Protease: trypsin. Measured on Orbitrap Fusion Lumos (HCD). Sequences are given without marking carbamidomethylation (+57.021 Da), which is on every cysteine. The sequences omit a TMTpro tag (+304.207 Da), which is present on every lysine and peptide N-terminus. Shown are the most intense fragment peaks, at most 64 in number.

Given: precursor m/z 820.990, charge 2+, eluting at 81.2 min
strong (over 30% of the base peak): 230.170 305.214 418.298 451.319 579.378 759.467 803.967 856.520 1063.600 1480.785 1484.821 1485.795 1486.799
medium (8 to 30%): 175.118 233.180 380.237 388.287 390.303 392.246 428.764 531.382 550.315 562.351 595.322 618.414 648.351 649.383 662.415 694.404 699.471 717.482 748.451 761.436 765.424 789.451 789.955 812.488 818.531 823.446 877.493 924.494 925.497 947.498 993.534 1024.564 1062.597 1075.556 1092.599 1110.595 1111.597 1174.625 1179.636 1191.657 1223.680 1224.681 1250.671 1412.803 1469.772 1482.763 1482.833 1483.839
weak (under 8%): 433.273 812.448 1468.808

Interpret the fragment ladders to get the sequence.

The uncharged mass of the precursor at m/z 820.990 (2+) is 1639.965 Da.

y series read C-terminus first; origin at water plus a proton (19.018):
y1 451.319: +432.301 = K(+304.21)
y2 579.378: +128.059 = Q
y3 694.404: +115.026 = D
y4 823.446: +129.042 = E
y5 924.494: +101.048 = T
y7 1110.595: +186.101 = possibly S + V
y8 1223.680: +113.085 = L/I
From the last y ion up to MH+: 417.29 = L/I with the terminal +304.21

We read the b series from the N-terminus, starting from a proton (1.007):
b1 418.298: +417.291 = L/I with the terminal +304.21
b2 531.382: +113.084 = L/I
b3 618.414: +87.032 = S
b4 717.482: +99.068 = V
b5 818.531: +101.049 = T
b7 1062.597: +244.066 = possibly D + E
Last b -> MH+ - H2O (whole peptide): 560.37 = possibly K(+304.21) + Q

With a calculated mass of 1639.964 Da, LLSVTEDQK is the matched peptide. Note that the steps do not separate L from I.

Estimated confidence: high
Peak labels: b1 = 418.298, y1 = 451.319, cleaved tag = 305.214, y2 = 579.378, b2 = 531.382, b3 = 618.414, y5 iso1 = 925.497, y5 = 924.494, b7 = 1062.597, a1 = 390.303, y3 = 694.404, b4 = 717.482, y7 = 1110.595, y4 = 823.446, y2-NH3 = 562.351, b4-H2O = 699.471, y8 = 1223.680, b5 = 818.531
Probably co-isolated: IDDIADGAVKPPPNK (3+, m/z 821.49): b3 = 648.351, y3 = 662.415, y4 = 759.467, b4 = 761.436, y5 = 856.520, b6 = 947.498, b8 = 1075.556, b9 = 1174.625